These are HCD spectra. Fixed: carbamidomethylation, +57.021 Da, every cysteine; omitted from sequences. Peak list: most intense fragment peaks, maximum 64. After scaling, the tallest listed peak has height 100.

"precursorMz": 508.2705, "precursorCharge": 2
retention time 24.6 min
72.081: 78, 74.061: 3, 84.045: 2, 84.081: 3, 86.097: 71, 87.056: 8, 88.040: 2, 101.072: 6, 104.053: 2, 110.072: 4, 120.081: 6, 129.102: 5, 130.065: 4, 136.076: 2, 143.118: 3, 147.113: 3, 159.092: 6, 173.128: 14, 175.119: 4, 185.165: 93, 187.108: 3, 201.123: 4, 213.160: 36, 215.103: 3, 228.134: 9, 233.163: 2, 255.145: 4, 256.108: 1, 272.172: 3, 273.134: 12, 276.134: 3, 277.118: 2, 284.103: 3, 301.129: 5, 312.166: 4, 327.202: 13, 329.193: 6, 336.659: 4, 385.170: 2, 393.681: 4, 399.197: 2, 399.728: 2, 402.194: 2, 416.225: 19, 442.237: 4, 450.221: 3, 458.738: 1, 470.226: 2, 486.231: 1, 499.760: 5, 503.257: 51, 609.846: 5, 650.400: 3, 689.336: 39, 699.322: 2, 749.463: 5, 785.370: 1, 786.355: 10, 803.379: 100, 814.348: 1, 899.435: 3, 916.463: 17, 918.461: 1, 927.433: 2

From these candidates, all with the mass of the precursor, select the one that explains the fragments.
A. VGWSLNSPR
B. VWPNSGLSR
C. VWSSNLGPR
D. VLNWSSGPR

D, which is VLNWSSGPR.

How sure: 0.99
Annotated peaks:
| m/z | ion |
|---|---|
| 803.38 | y7 |
| 185.17 | a2 |
| 72.08 | imm V |
| 86.10 | imm L/I |
| 503.26 | y5 |
| 689.34 | y6 |
| 213.16 | b2 |
| 416.23 | y4 |
| 916.46 | y8 |
| 327.20 | b3 |
| 273.13 | internal NW-CO |
| 786.36 | y7-NH3 |
| 228.13 | internal LN |
| 87.06 | imm N |
| 329.19 | y3 |
| 159.09 | imm W |
| 301.13 | internal NW |
| 499.76 | prec-NH3(2+) |
| 175.12 | y1 |
| 255.15 | y2-NH3 |
| 312.17 | y3-NH3 |
| 336.66 | y6-NH3(2+) |
| 393.68 | y7-NH3(2+) |
| 899.44 | y8-NH3 |
| 450.22 | y8-NH3(2+) |
| 272.17 | y2 |
| 402.19 | y7(2+) |
| 399.20 | y4-NH3 |
| 785.37 | y7-H2O |
| 486.23 | y5-NH3 |
| 458.74 | y8(2+) |